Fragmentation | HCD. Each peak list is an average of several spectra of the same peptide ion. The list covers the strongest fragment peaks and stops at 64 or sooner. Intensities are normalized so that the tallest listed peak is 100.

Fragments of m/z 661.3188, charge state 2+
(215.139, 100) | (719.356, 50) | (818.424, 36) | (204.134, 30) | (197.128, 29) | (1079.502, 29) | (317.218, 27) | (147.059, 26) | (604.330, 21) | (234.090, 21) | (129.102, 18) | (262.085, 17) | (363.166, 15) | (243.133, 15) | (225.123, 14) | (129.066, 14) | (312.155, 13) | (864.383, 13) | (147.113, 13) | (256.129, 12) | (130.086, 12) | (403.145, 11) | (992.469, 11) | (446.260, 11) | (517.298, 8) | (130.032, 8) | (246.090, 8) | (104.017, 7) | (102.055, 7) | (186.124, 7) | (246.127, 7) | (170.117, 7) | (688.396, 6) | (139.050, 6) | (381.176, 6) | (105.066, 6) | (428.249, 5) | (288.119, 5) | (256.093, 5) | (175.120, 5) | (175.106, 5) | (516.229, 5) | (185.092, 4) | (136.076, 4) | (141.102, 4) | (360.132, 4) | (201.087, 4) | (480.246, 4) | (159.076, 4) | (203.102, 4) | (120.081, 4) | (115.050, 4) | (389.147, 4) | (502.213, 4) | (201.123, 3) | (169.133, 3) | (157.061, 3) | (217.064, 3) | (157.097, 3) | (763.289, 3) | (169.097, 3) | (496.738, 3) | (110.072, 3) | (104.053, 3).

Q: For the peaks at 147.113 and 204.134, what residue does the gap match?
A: The spacing of 57.021 matches glycine (G), whose residue mass is 57.021.

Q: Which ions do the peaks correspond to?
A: y1+ +K 147.113 | y2+ +G 204.134 | y3+ +L 317.218 | y4+ +E 446.260 | y5+ +A 517.298 | y6+ +S 604.330 | y7+ +D 719.356 | y8+ +V 818.424 | y9+ +C(pam) 992.469 | y9++ 496.738 | y10+ +S 1079.502 | b2+ +EI 243.133 | y1-H2O+ 129.102 | y1-NH3+ 130.086 | y2-H2O+ 186.124 | y4-H2O+ 428.249 | b2-H2O+ 225.123 | b3-H2O+ 312.155 | a1+ 102.055 | a2+ 215.139 | int SA 159.076 | int AE 201.087 | int IS 201.123 | int SC(pam)-CO 234.090 | int SC(pam) 262.085 | int SAE 288.119 | int C(pam)VD 389.147 | int DSAE 403.145

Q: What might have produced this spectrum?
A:
#1 EISC(pam)VDSAELGK - near certain

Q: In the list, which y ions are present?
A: y1, y2, y3, y4, y5, y6, y7, y8, y9 and y10.

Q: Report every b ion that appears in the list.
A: b2.

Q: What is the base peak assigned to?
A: The identity of the m/z 215.139 peak is a2+: the first 2 residues (EI), charge 1+, minus CO.